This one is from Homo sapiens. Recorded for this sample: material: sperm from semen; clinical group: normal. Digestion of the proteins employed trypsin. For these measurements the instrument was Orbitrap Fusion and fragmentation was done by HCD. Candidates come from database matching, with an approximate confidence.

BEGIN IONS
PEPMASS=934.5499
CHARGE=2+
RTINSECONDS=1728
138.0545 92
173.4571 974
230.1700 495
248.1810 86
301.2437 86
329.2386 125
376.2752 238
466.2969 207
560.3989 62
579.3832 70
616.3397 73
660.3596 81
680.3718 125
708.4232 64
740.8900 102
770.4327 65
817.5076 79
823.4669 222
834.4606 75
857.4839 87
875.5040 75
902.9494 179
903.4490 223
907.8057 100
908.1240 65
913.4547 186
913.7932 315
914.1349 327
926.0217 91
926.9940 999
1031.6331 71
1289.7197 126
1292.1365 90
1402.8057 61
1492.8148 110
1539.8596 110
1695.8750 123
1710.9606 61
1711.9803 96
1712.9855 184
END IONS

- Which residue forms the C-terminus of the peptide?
  Lysine, i.e. K.

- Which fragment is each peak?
  376.2752: y1 +K[TMT6plex], 560.3989: y3 +LA, 817.5076: y5 +EQ, 1031.6331: y7 +TI, 1289.7197: y9 +EE, 1402.8057: y10 +L, 1539.8596: y11 +H, 770.4327: y11 2+, 329.2386: b1 +[TMT6plex]-V, 466.2969: b2 +H, 579.3832: b3 +L, 708.4232: b4 +E, 1492.8148: b11, 301.2437: a1, 926.0217: prec-NH3 2+, 230.1700: cleaved tag

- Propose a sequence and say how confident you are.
  - [TMT6plex]-VHLEETIEQLAK[TMT6plex]: 99%

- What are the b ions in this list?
  b1, b2, b3, b4 and b11.